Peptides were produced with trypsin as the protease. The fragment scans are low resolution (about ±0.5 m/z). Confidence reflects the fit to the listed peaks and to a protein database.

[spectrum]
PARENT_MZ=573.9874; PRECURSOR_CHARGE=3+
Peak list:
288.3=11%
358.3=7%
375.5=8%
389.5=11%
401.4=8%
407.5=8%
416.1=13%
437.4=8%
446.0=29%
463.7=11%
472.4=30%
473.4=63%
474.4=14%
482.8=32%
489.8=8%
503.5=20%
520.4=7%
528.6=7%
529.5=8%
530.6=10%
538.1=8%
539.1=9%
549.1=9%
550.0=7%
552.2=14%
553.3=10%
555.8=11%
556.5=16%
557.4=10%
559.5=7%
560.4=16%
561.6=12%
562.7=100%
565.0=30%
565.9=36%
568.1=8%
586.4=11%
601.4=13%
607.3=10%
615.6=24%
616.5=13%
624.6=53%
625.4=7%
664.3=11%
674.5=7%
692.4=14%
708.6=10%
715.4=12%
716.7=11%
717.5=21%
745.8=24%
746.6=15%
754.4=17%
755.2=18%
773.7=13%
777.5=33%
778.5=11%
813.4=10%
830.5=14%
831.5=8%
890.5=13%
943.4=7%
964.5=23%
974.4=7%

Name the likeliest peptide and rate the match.
VLNTHVIIDNQGQIR, probability 99%

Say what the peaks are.
288.3 [y2], 358.3 [y6²⁺], 389.5 [b7²⁺], 446.0 [b8²⁺], 472.4 [y8²⁺], 473.4 [y4], 474.4 [y4 M+1], 503.5 [b9²⁺ or y13³⁺], 560.4 [b10²⁺], 568.1 [parent-H2O³⁺], 601.4 [y5], 624.6 [b11²⁺], 715.4 [y6], 773.7 [b14²⁺], 777.5 [b7], 778.5 [b7 M+1], 830.5 [y7], 831.5 [y7 M+1], 890.5 [b8]

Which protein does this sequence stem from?
Bis(5'-adenosyl)-triphosphatase (A0A8W8LRK2), residues 131 to 145 (shared; other genes: 2).

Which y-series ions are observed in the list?
y2, y4, y5, y6, y7 and y8.

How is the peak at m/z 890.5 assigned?
The ion at m/z 890.5 is b8, corresponding to the first 8 residues (VLNTHVII), charge 1+.

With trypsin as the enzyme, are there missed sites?
The peptide contains none.